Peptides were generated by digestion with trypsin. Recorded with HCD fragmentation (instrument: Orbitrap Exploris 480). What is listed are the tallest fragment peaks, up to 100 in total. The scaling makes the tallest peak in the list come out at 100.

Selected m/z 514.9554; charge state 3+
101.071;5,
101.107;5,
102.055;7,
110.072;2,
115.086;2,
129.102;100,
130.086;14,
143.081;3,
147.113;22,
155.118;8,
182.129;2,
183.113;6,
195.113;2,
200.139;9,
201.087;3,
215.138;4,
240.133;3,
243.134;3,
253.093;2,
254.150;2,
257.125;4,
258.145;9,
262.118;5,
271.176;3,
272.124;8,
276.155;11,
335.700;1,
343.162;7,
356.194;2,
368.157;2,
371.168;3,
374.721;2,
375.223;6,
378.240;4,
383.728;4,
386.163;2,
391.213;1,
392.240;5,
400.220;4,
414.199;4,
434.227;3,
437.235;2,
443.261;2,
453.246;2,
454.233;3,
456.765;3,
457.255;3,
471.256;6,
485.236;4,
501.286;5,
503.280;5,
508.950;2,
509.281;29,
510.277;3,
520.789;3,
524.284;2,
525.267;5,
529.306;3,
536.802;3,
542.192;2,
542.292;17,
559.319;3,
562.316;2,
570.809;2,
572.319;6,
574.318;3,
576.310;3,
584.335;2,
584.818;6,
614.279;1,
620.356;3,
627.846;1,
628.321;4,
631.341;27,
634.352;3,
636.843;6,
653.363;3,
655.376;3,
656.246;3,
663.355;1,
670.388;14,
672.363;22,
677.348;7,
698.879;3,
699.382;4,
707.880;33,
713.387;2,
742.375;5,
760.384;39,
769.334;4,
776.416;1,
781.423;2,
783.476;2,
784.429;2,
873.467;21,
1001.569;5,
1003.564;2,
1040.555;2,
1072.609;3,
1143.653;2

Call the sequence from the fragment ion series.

The precursor's neutral mass is 1541.844 Da, given m/z 514.9554 and charge 3+.

Reading from the C-terminal end, the y series starts at water plus a proton (19.018):
y1 147.113: +128.095 = K
y2 276.155: +129.042 = E
y3 375.223: +99.068 = V
y4 503.280: +128.057 = Q
y5 574.318: +71.038 = A
y6 631.341: +57.023 = G
y7 760.384: +129.043 = E
y8 873.467: +113.083 = L/I
y9 1001.569: +128.102 = K
y10 1072.609: +71.040 = A
y11 1143.653: +71.044 = A
End of the y ladder to MH+: 399.20 = residues left unassigned

b ladder, starting at 1.007 for a proton, read from the N-terminus:
b2 200.139: +199.132 = a gap that could be A + K
b3 271.176: +71.037 = A
b4 400.220: +129.044 = E
b5 471.256: +71.036 = A
b6 542.292: +71.036 = A
b7 670.388: +128.096 = K
b8 783.476: +113.088 = L/I

These steps get as far as {199.132}AEAAKLEGAQVEK, leaving the gaps open. Any L could be I.

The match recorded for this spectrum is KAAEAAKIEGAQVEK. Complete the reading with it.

KA weighs 199.132, for the gap of 199.132.
The whole peptide comes to 1541.841 Da, against 1541.844 measured.

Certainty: 99%
What each peak is: 147.11 y1; 276.16 y2; 375.22 y3; 503.28 y4; 574.32 y5; 631.34 y6; 760.38 y7; 873.47 y8; 437.24 y8^2+; 1001.57 y9; 501.29 y9^2+; 1072.61 y10; 536.80 y10^2+; 1143.65 y11; 572.32 y11^2+; 636.84 y12^2+; 672.36 y13^2+; 707.88 y14^2+; 200.14 b2; 271.18 b3; 400.22 b4; 471.26 b5; 542.29 b6; 670.39 b7; 335.70 b7^2+; 783.48 b8; 392.24 b8^2+; 456.77 b9^2+; 520.79 b11^2+; 584.82 b12^2+; 634.35 b13^2+; 698.88 b14^2+; 129.10 y1-18; 130.09 y1-17; 258.15 y2-18; 742.38 y7-18; 627.85 y12-18^2+; 628.32 y12-17^2+; 663.36 y13-18^2+; 182.13 b2-18; 183.11 b2-17; 254.15 b3-17; 453.25 b5-18; 454.23 b5-17; 524.28 b6-18; 525.27 b6-17; 653.36 b7-17; 383.73 b8-17^2+; 576.31 b12-17^2+; 101.11 a1; 443.26 a5; 508.95 precursor-18^3+; 509.28 precursor-17^3+; 115.09 internal-AA-28; 143.08 internal-AA; 201.09 internal-AE; 215.14 internal-IE-28; 243.13 internal-IE; 257.13 internal-GAQ; 272.12 internal-AAE; 343.16 internal-AAEA; 356.19 internal-GAQV; 101.07 imm(Q); 102.06 imm(E); 699.38 b14^2+ M+1